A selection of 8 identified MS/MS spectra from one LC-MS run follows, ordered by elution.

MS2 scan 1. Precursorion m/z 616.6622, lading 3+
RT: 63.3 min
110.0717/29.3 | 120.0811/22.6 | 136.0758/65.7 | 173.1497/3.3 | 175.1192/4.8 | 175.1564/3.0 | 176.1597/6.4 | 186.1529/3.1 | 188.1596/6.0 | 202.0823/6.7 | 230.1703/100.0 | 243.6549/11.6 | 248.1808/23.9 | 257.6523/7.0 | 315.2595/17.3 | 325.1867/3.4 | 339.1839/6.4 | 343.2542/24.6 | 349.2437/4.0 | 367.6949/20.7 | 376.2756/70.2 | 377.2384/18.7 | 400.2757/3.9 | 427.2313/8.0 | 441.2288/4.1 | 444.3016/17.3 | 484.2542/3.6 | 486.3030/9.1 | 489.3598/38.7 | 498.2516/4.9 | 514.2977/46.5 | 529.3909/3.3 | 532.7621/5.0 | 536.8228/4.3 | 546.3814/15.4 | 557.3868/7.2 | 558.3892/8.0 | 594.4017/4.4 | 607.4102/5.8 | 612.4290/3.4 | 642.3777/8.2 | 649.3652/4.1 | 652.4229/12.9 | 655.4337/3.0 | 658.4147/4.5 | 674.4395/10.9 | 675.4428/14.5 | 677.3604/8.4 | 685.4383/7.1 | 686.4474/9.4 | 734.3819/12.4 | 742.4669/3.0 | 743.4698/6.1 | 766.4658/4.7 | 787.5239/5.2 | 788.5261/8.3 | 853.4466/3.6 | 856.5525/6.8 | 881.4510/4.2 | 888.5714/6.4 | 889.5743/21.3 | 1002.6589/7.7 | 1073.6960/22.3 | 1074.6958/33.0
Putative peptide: [+229.1629]-FHYGFNSNYLK[+229.1629] [0.99]
Modifications: a TMT 6/10/11-plex tag on the N-terminus and a TMT 6/10/11-plex tag on K11
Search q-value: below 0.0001
Protein: Epoxide hydrolase 1 (EPHX1, A0A9L0TSG4)
Measured neutral mass: 1846.965 Da
Ions assigned:
* 230.1703 = intact tag
* 376.2756 = y1
* 136.0758 = immonium Y
* 514.2977 = b2
* 489.3598 = y2
* 110.0717 = immonium H
* 120.0811 = immonium F
* 367.6949 = b4^2+
* 377.2384 = b1
* 652.4229 = y3
* 734.3819 = b4
* 486.3030 = a2
* 677.3604 = b3
* 257.6523 = b2^2+
* 202.0823 = NS internal
* 339.1839 = b3^2+
* 532.7621 = b7-H2O^2+
* 498.2516 = b6^2+
* 766.4658 = y4
* 881.4510 = b5
* 649.3652 = a3
* 441.2288 = b5^2+
* 349.2437 = a1
* 853.4466 = a5
Probable co-eluting peptide: [+229.1629]-LTIQGLK[+229.1629] (2+, m/z 615.91): b2 444.3016, y3 546.3814, b3 557.3868, y4 674.4395, b4 685.4383, b5 742.4669, y5 787.5239, y6 888.5714

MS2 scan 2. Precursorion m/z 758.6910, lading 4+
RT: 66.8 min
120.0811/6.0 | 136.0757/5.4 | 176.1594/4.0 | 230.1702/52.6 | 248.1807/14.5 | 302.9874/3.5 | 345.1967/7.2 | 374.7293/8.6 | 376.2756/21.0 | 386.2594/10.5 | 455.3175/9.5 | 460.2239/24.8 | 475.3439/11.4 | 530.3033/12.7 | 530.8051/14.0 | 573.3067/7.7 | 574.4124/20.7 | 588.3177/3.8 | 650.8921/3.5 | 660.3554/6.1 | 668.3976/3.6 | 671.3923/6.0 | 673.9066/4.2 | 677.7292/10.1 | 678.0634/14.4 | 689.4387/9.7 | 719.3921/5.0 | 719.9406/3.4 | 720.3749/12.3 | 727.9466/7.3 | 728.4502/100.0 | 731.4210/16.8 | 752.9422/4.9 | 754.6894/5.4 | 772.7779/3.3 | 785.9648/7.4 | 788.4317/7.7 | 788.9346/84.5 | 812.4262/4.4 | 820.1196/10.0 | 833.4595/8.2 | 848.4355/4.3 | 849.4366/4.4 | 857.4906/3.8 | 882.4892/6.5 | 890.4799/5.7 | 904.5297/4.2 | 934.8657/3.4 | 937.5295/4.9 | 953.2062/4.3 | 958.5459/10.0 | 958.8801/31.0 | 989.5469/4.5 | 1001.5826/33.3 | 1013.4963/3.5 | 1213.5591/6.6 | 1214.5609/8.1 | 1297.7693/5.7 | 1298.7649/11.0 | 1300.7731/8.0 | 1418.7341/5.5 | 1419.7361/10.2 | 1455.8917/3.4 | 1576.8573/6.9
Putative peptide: [+229.1629]-DDLFLGVK[+229.1629]DDPK[+229.1629]PSQDVVK[+229.1629] [0.99]
Modifications: a TMT 6/10/11-plex tag on the N-terminus, a TMT 6/10/11-plex tag on K8, a TMT 6/10/11-plex tag on K12 and a TMT 6/10/11-plex tag on K19
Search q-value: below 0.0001
Protein: [histone H3]-lysine(4) N-trimethyltransferase (SMYD1, A0A3Q2I5T8)
Measured neutral mass: 3030.735 Da
Ions assigned:
* 728.4502 = y9^2+
* 788.9346 = b10^2+
* 230.1702 = intact tag
* 1001.5826 = y7
* 460.2239 = b2
* 376.2756 = y1
* 574.4124 = y3
* 731.4210 = b9^2+
* 678.0634 = b12^3+ M+1
* 720.3749 = b4
* 475.3439 = y2
* 677.7292 = b12^3+
* 820.1196 = b16^3+
* 689.4387 = y4
* 455.3175 = PK[+229.1629] internal
* 833.4595 = b5
* 573.3067 = b3
* 785.9648 = y10^2+
* 345.1967 = b1
* 1576.8573 = b10
* 882.4892 = PK[+229.1629]PSQD internal
* 120.0811 = immonium F
* 890.4799 = b6
* 989.5469 = b7
* 904.5297 = y6
* 673.9066 = b8^2+
* 588.3177 = K[+229.1629]DD internal
* 1455.8917 = y9
* 719.9406 = y9-NH3^2+

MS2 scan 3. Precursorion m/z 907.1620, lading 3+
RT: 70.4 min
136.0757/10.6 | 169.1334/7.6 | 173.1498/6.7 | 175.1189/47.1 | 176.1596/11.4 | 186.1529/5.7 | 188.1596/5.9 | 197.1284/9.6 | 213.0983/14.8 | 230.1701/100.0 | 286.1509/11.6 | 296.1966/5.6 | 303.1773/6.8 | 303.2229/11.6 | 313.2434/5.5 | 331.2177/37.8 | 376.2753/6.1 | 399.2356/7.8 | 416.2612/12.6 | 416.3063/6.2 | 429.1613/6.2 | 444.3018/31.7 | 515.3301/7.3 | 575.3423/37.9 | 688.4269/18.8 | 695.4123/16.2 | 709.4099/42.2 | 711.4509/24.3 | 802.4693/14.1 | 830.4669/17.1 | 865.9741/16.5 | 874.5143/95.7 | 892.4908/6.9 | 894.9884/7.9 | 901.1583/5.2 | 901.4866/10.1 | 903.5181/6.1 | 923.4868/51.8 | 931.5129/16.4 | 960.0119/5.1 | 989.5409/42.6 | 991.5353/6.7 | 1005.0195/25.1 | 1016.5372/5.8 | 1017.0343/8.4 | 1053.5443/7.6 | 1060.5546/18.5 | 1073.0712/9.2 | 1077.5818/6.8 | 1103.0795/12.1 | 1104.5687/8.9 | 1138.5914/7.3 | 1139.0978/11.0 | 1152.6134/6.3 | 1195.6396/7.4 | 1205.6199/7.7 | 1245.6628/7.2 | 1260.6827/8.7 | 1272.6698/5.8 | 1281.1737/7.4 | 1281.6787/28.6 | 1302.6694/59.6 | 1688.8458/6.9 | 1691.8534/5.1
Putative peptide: [+229.1629]-TLMLNEEK[+229.1629]PTDDYPVVLQR [0.99]
Modifications: a TMT 6/10/11-plex tag on the N-terminus and a TMT 6/10/11-plex tag on K8
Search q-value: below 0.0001
Protein: Sarcalumenin (SRL, F6WRB4)
Measured neutral mass: 2718.464 Da
Ions assigned:
* 230.1701 = intact tag
* 874.5143 = y7
* 1302.6694 = y11
* 923.4868 = b12^2+
* 175.1189 = y1
* 989.5409 = y8
* 709.4099 = b8^2+
* 575.3423 = b3
* 331.2177 = b1
* 444.3018 = b2
* 1005.0195 = b13^2+
* 711.4509 = y6
* 688.4269 = b4
* 1060.5546 = b7
* 830.4669 = y12^2+
* 865.9741 = b11^2+
* 931.5129 = b6
* 802.4693 = b5
* 416.2612 = y3
* 1103.0795 = b15^2+
* 286.1509 = y2-NH3
* 303.2229 = a1
* 1139.0978 = y17^2+ M+1
* 136.0757 = immonium Y
* 901.4866 = parent-NH3^3+
* 197.1284 = PV internal
* 1073.0712 = y16^2+
* 1104.5687 = y9
* 1017.0343 = y15^2+ M+1
* 894.9884 = y13^2+
* 399.2356 = y3-NH3
* 1205.6199 = y10
* 169.1334 = PV-CO internal
* 1053.5443 = b14^2+
* 515.3301 = y4
* 1138.5914 = y17^2+
* 303.1773 = y2
* 1152.6134 = b16^2+
* 429.1613 = PTDD internal
* 416.3063 = a2
* 903.5181 = a6
* 1016.5372 = y15^2+
* 296.1966 = PVV internal
* 901.1583 = parent-H2O^3+

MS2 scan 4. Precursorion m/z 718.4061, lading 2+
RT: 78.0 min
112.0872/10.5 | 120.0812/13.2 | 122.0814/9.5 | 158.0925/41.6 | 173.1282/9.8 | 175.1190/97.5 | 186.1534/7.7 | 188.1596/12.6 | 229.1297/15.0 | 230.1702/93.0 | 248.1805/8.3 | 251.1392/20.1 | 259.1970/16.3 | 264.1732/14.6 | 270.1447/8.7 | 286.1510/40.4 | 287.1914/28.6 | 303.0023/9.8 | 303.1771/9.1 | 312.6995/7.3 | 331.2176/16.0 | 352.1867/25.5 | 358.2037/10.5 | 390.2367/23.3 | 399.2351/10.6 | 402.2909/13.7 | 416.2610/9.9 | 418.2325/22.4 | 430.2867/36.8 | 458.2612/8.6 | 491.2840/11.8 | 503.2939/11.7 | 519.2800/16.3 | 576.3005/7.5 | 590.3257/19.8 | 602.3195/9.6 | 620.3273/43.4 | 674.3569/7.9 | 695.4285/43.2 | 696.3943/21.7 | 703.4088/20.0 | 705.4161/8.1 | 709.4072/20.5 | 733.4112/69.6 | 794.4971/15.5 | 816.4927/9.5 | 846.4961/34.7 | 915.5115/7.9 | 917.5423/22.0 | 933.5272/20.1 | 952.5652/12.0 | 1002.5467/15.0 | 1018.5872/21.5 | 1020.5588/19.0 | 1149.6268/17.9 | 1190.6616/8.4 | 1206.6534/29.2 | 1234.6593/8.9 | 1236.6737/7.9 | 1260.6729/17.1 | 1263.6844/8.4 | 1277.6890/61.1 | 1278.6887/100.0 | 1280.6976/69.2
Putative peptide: [+229.1629]-GMTTLLSSLGAR [0.99]
Modifications: a TMT 6/10/11-plex tag on the N-terminus
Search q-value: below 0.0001
Protein: 2,4-dienoyl-CoA reductase [(3E)-enoyl-CoA-producing], mitochondrial (DECR1, F6YPT0)
Measured neutral mass: 1434.798 Da
Ions assigned:
* 175.1190 = y1
* 230.1702 = intact tag
* 733.4112 = b5
* 620.3273 = b4
* 158.0925 = y1-NH3
* 286.1510 = y3-NH3
* 846.4961 = b6
* 287.1914 = b1
* 390.2367 = a2
* 418.2325 = b2
* 917.5423 = y9
* 1018.5872 = y10
* 709.4072 = parent-H2O^2+
* 933.5272 = b7
* 703.4088 = y7
* 590.3257 = y6
* 1020.5588 = b8
* 1149.6268 = y11
* 519.2800 = b3
* 259.1970 = a1
* 1002.5467 = b8-H2O
* 229.1297 = y2-NH3
* 491.2840 = a3
* 503.2939 = y5
* 399.2351 = y4-NH3
* 112.0872 = immonium R-NH3
* 416.2610 = y4
* 602.3195 = b4-H2O
* 816.4927 = y8
* 303.1771 = y3
* 1190.6616 = b10
* 705.4161 = a5
* 915.5115 = b7-H2O

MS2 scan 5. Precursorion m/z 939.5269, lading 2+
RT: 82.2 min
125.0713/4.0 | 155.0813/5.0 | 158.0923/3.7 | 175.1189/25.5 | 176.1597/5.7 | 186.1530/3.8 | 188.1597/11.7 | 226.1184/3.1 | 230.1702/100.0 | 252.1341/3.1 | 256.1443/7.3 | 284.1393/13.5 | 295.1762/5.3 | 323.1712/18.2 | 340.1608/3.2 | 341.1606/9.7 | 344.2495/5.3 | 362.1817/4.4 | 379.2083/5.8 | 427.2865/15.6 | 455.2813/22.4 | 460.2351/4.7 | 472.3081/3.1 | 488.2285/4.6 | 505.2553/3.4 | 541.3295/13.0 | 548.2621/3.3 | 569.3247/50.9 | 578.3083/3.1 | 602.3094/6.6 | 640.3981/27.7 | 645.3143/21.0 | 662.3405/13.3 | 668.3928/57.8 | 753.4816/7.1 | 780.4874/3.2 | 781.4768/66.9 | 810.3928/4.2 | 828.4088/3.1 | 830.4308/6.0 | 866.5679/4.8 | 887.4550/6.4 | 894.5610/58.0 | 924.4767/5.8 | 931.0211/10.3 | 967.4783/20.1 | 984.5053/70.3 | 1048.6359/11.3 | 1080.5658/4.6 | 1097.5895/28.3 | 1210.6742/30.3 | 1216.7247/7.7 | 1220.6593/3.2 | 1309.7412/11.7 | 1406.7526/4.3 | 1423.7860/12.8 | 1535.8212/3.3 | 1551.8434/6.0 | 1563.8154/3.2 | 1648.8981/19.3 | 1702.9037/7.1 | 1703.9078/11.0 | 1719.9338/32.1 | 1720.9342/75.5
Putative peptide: [+229.1629]-PQNVILPGPAPWGFR [0.99]
Modifications: a TMT 6/10/11-plex tag on the N-terminus
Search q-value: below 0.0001
Protein: PDZ and LIM domain protein 3 (PDLIM3, A0A3Q2I6V4)
Measured neutral mass: 1877.039 Da
Ions assigned:
* 230.1702 = intact tag
* 984.5053 = y9
* 781.4768 = b5
* 894.5610 = b6
* 668.3928 = b4
* 569.3247 = b3
* 1210.6742 = y11
* 1097.5895 = y10
* 640.3981 = a4
* 175.1189 = y1
* 455.2813 = b2
* 645.3143 = y5-NH3
* 967.4783 = y9-NH3
* 323.1712 = PGPA internal
* 427.2865 = a2
* 284.1393 = PW internal
* 662.3405 = y5
* 541.3295 = a3
* 1423.7860 = y13
* 1309.7412 = y12
* 1048.6359 = b8
* 931.0211 = parent-NH3^2+
* 341.1606 = PWG internal
* 1216.7247 = b10
* 256.1443 = PW-CO internal
* 753.4816 = a5
* 887.4550 = y8
* 830.4308 = y7
* 1551.8434 = y14
* 379.2083 = y3
* 155.0813 = PG internal
* 866.5679 = a6
* 1080.5658 = y10-NH3
* 488.2285 = PWGF internal
* 362.1817 = y3-NH3
* 1406.7526 = y13-NH3
* 158.0923 = y1-NH3
* 548.2621 = y4-NH3
* 226.1184 = GPA internal
* 252.1341 = PGP internal

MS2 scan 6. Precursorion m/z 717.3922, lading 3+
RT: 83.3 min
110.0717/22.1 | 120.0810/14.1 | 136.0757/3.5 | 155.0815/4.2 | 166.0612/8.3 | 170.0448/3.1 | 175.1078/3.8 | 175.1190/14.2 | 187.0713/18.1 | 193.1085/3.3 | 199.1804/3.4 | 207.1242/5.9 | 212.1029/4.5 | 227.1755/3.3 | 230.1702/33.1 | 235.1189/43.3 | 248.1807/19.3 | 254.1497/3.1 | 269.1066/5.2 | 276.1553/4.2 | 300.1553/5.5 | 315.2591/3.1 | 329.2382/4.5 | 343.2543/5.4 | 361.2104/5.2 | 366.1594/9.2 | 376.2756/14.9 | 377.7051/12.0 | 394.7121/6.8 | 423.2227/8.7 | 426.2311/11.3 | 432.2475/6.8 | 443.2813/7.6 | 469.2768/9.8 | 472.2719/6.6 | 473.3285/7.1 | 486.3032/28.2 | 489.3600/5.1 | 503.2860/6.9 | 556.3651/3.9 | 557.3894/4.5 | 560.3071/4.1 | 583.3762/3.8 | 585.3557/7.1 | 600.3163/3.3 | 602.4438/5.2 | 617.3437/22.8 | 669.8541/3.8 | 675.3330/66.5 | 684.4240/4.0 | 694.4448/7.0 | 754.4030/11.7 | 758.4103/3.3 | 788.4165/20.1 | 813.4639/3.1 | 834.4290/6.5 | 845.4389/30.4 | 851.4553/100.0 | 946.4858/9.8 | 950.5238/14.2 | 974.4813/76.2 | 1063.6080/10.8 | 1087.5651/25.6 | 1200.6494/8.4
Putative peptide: [+229.1629]-MAAGDIGELLVPHMPTIR [0.99]
Modifications: a TMT 6/10/11-plex tag on the N-terminus
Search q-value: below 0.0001
Protein: Ubiquitin carboxyl-terminal hydrolase (USP13, F7AWD8)
Measured neutral mass: 2149.155 Da
Ions assigned:
* 851.4553 = y7
* 974.4813 = b8
* 675.3330 = b5
* 235.1189 = PH internal
* 230.1702 = intact tag
* 845.4389 = b7
* 486.3032 = y4
* 1087.5651 = b9
* 617.3437 = y5
* 110.0717 = immonium H
* 788.4165 = b6
* 187.0713 = GE internal
* 175.1190 = y1
* 950.5238 = y8
* 377.7051 = y6^2+
* 754.4030 = y6
* 426.2311 = y7^2+
* 1063.6080 = y9
* 469.2768 = y4-NH3
* 946.4858 = a8
* 366.1594 = PHM internal
* 1200.6494 = b10
* 503.2860 = b3
* 432.2475 = b2
* 834.4290 = y7-NH3
* 207.1242 = PH-CO internal
* 300.1553 = IGE internal
* 361.2104 = b1
* 269.1066 = HM internal
* 560.3071 = b4
* 199.1804 = LL-CO internal
* 758.4103 = b13-H2O^2+
* 227.1755 = LL internal
* 600.3163 = y5-NH3

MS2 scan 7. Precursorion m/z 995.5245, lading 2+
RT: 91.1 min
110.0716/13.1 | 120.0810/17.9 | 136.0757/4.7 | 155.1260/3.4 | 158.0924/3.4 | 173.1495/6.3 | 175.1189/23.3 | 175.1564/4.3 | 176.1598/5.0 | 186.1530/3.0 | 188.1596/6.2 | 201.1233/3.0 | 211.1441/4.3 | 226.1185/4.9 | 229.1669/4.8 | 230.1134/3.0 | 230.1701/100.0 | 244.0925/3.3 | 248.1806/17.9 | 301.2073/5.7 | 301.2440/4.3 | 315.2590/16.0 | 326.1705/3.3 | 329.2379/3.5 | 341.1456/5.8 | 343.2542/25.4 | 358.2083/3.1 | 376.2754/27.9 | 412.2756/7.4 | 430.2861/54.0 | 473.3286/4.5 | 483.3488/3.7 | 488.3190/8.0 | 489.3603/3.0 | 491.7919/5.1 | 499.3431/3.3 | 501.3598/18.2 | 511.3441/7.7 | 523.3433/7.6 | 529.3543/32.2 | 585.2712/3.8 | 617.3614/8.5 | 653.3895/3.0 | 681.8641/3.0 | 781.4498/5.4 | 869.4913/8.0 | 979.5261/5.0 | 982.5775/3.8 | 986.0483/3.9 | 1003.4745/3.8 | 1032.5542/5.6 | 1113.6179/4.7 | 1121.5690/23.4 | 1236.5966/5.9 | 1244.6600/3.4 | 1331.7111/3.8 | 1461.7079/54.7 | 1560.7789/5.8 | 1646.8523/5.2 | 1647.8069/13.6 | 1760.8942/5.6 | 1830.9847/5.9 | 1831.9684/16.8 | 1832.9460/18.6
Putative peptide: [+229.1629]-LSVPQDLMMEELSLR [0.99]
Modifications: a TMT 6/10/11-plex tag on the N-terminus
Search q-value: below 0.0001
Protein: Myozenin 3 (MYOZ3, F7CA91)
Measured neutral mass: 1989.034 Da
Ions assigned:
* 230.1701 = intact tag
* 1461.7079 = y12
* 430.2861 = b2
* 529.3543 = b3
* 343.2542 = b1
* 1121.5690 = y9
* 175.1189 = y1
* 501.3598 = a3
* 315.2590 = a1
* 1647.8069 = y14
* 617.3614 = y5
* 488.3190 = y4
* 869.4913 = b6
* 511.3441 = b3-H2O
* 412.2756 = b2-H2O
* 1236.5966 = y10
* 341.1456 = PQD internal
* 1560.7789 = y13
* 226.1185 = PQ internal
* 1113.6179 = b8
* 585.2712 = PQDLM internal
* 982.5775 = b7
* 158.0924 = y1-NH3
* 1244.6600 = b9
* 244.0925 = QD internal
* 358.2083 = y3-NH3
* 201.1233 = LS internal

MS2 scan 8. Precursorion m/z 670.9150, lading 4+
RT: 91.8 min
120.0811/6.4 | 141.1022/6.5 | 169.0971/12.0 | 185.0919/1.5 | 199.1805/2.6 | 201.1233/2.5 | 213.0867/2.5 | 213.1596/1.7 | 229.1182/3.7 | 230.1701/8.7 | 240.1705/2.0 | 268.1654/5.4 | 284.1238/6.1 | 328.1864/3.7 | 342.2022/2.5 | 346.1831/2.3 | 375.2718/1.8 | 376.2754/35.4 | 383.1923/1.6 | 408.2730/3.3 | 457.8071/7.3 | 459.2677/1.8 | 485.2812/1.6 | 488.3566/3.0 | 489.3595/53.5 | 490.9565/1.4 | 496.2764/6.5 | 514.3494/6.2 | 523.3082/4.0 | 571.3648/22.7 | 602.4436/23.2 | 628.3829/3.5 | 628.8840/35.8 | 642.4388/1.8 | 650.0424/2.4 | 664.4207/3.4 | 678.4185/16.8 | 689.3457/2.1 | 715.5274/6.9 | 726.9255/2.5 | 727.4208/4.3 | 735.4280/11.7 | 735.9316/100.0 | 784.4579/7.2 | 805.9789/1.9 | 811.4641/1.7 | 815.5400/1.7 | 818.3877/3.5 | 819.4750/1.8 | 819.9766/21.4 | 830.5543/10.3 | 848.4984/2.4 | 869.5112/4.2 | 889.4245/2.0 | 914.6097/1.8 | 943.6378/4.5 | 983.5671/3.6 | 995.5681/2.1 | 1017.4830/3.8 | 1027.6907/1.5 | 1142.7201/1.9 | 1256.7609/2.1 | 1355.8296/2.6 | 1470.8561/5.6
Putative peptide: [+229.1629]-K[+229.1629]EVVLDNVDPAVLDLIIK[+229.1629] [0.99]
Modifications: a TMT 6/10/11-plex tag on the N-terminus, a TMT 6/10/11-plex tag on K1 and a TMT 6/10/11-plex tag on K18
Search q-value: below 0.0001
Protein: Kelch-like protein 41 (KLHL41, F6W4S0)
Measured neutral mass: 2679.631 Da
Ions assigned:
* 735.9316 = b9^2+
* 489.3595 = y2
* 628.8840 = b7^2+
* 376.2754 = y1
* 602.4436 = y3
* 819.9766 = b11^2+
* 678.4185 = b8^2+
* 169.0971 = PA internal
* 830.5543 = y5
* 230.1701 = intact tag
* 457.8071 = b4^2+
* 784.4579 = b10^2+
* 715.5274 = y4
* 141.1022 = PA-CO internal
* 496.2764 = PAVLD internal
* 514.3494 = b5^2+
* 284.1238 = DPA internal
* 1470.8561 = b9
* 268.1654 = PAV internal
* 943.6378 = y6
* 727.4208 = b9-NH3^2+
* 869.5112 = b12^2+
* 328.1864 = EVV internal
* 229.1182 = EV internal
* 983.5671 = b14^2+
* 408.2730 = b3^2+
* 1355.8296 = b8
* 726.9255 = b9-H2O^2+
* 342.2022 = LDL internal
* 213.0867 = DP internal
* 201.1233 = EV-CO internal
* 1256.7609 = b7
* 1142.7201 = b6
* 914.6097 = b4
* 815.5400 = b3
* 811.4641 = b11-NH3^2+
* 213.1596 = VL internal
* 383.1923 = VDPA internal
* 185.0919 = DP-CO internal
* 1027.6907 = b5

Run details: Sampled organism(s): Equus caballus. Conditions of this sample: strain: Warmblood; material: gluteus medius muscle; mixed groups: myofibrillar myopathy and control horses in one TMT10 set; extract: RIPA buffer protein extract, tryptic peptides. Proteins were proteolysed with trypsin. Acquisition instrument: Q Exactive HF.